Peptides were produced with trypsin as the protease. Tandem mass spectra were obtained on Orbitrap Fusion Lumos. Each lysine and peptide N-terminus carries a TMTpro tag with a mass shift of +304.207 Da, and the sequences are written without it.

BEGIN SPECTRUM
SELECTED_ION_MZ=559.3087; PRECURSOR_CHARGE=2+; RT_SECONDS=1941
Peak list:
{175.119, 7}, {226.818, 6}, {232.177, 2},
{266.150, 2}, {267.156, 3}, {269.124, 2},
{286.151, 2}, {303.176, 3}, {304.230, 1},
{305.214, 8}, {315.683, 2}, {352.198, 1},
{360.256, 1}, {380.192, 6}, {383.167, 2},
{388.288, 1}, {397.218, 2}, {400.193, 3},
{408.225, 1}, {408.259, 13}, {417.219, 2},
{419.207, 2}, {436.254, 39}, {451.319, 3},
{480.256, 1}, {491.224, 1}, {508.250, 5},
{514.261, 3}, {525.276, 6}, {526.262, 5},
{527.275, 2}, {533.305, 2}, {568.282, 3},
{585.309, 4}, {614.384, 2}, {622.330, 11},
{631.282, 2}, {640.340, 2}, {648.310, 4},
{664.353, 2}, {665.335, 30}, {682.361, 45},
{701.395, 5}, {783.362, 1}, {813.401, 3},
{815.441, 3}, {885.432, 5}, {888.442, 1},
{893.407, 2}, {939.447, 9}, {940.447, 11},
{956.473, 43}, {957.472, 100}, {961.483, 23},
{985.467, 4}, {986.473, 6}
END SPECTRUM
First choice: MPPANQR [high, 99%]
Chemical formula: C41[13C]7H81N13[15N]2O13S | Error: -0.5 ppm | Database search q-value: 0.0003 | Neutral mass: 1116.603 Da | Order taken from the database: P3-A4
Marked peaks: {"175.119": "y1", "303.176": "y2", "417.219": "y3", "585.309": "y5", "682.361": "y6", "436.254": "b1", "533.305": "b2", "701.395": "b4", "815.441": "b5", "286.151": "y2-NH3", "400.193": "y3-NH3", "568.282": "y5-NH3", "665.335": "y6-NH3", "408.259": "a1", "266.150": "internal PPA", "380.192": "internal PPAN", "508.250": "internal PPANQ", "305.214": "tag ion"}